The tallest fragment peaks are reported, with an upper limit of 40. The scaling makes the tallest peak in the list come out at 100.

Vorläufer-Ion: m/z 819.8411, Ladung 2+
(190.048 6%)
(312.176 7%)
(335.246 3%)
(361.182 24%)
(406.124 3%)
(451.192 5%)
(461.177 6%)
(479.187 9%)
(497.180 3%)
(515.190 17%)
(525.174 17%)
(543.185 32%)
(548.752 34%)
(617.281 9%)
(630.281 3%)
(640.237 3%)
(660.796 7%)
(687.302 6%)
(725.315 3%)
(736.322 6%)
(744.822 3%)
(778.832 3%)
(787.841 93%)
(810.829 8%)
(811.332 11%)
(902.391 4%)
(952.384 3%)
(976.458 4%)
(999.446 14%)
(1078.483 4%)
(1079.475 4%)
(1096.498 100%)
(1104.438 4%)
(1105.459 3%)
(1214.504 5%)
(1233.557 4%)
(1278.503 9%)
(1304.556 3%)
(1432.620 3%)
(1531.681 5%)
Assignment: (ac)-M(ox)ESHPPSQGPGDGER - 99%
Intensity explained: 88%; Source protein: Pre-mRNA-processing factor 40 homolog A (PRPF40A, O75400); Species: Homo sapiens; Measured neutral mass: 1637.668 Da
Matched peaks: 361.182 y3; 630.281 y6; 687.302 y7; 902.391 y9; 999.446 y10; 1096.498 y11; 548.752 y11^2; 1233.557 y12; 617.281 y12^2; 660.796 y13^2; 725.315 y14^2; 406.124 b3; 543.185 b4; 640.237 b5; 952.384 b8; 1278.503 b12; 1078.483 y11-H2O; 1079.475 y11-NH3; 479.187 b4-CH4SO; 525.174 b4-H2O; 1214.504 b12-CH4SO; 515.190 a4; 787.841 precursor-CH4SO^2; 810.829 precursor-H2O^2; 811.332 precursor-NH3^2; 451.192 ESHP internal

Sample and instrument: The sample was sourced from Homo sapiens. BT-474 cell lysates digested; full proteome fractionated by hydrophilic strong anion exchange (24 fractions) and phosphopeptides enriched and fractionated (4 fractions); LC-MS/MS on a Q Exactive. Recorded for this sample: strain: BT-474; material: cultured breast cancer cells; extract: full proteome, hydrophilic strong anion exchange fractionation; fraction: 11. How were the ions fragmented? By HCD.